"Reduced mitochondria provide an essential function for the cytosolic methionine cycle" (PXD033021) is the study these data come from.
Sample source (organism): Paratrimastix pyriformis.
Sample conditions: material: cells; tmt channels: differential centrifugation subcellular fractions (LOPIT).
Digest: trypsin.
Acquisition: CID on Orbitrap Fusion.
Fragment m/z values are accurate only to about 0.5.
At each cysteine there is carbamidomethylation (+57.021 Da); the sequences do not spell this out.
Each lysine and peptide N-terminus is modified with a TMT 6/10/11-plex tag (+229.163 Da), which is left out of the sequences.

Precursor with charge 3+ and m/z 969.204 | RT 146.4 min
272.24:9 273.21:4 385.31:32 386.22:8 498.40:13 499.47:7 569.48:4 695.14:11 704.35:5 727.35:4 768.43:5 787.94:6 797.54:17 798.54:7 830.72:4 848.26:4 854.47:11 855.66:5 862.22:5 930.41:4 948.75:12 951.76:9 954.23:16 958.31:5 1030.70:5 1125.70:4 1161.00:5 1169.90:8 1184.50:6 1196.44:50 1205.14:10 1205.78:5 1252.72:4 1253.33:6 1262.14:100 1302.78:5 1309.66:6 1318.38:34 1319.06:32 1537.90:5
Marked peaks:
m/z 272.24: y2 +PR
m/z 385.31: y3 +L
m/z 498.40: y4 +L
m/z 569.48: y5 +A
m/z 727.35: y7 +GT
m/z 951.76: b8
m/z 797.54: b6 or b15++
m/z 386.22: y3 iso1
Matches:
  ALQAALGPTGADQLGLQAASDGTALLPR, 90%
Modified residues: only the fixed ones; Calculated mass: 2904.5872 Da; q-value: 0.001; Protein match: Uncharacterized protein (PAPYR_2803, A0ABQ8UTS5); Residues: 1236-1263; Taxon: Paratrimastix pyriformis; Precursor neutral mass: 2904.590 Da; Residues whose order the peaks leave open: A1-P8, T9-D21, G22-T23, P27-R28